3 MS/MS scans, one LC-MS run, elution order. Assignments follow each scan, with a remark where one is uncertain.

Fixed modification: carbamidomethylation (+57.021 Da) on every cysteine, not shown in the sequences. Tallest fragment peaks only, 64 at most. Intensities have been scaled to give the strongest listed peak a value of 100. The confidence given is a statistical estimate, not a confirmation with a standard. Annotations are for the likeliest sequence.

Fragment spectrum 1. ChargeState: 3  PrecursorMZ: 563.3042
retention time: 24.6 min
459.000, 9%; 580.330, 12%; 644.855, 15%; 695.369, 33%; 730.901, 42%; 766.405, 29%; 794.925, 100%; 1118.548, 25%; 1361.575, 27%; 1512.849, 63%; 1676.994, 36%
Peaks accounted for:
580.330: y9(2+)
644.855: y10(2+) +E
695.369: y11(2+) +T
730.901: y12(2+) +A
766.405: y13(2+) +A
794.925: y14(2+) +G
Suggested sequence: VGAATETELEDRKLR, 90%
Order not fixed by the main ion series: T7-R15

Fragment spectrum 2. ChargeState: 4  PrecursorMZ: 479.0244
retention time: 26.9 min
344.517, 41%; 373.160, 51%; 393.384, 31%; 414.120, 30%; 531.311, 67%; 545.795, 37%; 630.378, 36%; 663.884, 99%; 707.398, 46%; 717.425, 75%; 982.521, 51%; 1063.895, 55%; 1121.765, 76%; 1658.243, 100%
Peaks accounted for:
531.311: y5
630.378: y6 +V
717.425: y7 +S
663.884: y13(2+)
Suggested sequence: NKDTKPGDKLVSVADVVK, 60%

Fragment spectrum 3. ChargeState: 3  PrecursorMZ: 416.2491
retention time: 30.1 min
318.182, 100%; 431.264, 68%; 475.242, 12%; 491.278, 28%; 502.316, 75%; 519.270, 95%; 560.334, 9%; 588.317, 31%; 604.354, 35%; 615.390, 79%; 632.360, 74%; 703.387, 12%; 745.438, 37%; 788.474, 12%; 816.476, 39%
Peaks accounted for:
318.182: y4
431.264: y5 +L
615.390: y7 +LA
519.270: b4
632.360: b5 +I
745.438: b6 +L
816.476: b7 +A
491.278: a4
Suggested sequence: FRNTILALGGGK, 90%
Order not fixed by the main ion series: F1-T4, G9-K12

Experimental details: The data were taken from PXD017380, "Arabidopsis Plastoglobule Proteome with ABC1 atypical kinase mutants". Taxonomy: Arabidopsis thaliana. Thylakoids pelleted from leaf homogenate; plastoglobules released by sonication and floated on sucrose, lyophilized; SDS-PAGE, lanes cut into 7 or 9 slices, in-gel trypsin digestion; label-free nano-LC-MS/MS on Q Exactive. Sample conditions: strain: Col-0; time: 2.5 weeks growth; medium: soil, 16 hour photoperiod. Digestion protease: trypsin. The data come from Q Exactive.